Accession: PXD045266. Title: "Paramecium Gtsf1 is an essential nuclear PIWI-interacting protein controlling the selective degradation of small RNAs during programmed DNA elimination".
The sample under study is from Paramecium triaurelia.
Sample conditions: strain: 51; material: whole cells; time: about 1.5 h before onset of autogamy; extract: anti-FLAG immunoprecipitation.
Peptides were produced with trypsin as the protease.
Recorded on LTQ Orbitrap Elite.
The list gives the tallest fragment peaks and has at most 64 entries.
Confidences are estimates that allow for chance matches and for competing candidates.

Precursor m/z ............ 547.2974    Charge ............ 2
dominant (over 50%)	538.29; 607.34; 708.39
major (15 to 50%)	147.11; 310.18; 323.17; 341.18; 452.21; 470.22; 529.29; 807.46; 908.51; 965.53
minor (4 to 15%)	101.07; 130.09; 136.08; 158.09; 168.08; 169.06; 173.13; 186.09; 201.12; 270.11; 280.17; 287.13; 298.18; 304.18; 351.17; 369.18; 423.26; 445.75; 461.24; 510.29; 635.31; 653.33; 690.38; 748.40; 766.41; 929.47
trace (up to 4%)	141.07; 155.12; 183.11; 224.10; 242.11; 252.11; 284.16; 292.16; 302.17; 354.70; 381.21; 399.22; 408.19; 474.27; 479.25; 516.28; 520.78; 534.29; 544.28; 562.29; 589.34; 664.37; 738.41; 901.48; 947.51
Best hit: QGTVTPSLYK
ID confidence: 0.99
PTMs: none; Formula: C49H80N12O16; Monoisotopic mass: 1092.5815 Da; Error: -1.2 ppm; Intensity explained: 79%; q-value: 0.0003
Peak identities:
y5: 607.34
precursor-H2O^2: 538.29
y6: 708.39
y2: 310.18
b5-NH3: 470.22
y1: 147.11
y7: 807.46
y8: 908.51
y9: 965.53
imm(Y): 136.08
b2: 186.09
b8-H2O: 766.41
b3-NH3: 270.11
b4-NH3: 369.18
b2-H2O: 168.08
internal TV-CO: 173.13
internal TV: 201.12
b3: 287.13
y4: 510.29
a1: 101.07
y3: 423.26
internal VTP: 298.18
y1-NH3: 130.09
b7-H2O: 653.33
b9-H2O: 929.47
b2-NH3: 169.06
internal PSLY: 461.24
y8-H2O^2: 445.75
a2: 158.09
y6-H2O: 690.38
internal VTP-H2O: 280.17
y5^2: 304.18
y5-H2O: 589.34
y2-H2O: 292.16
y6^2: 354.70
internal TVTP: 399.22
internal TVT: 302.17
internal TV-H2O: 183.11
internal TVT-H2O: 284.16
y9-H2O^2: 474.27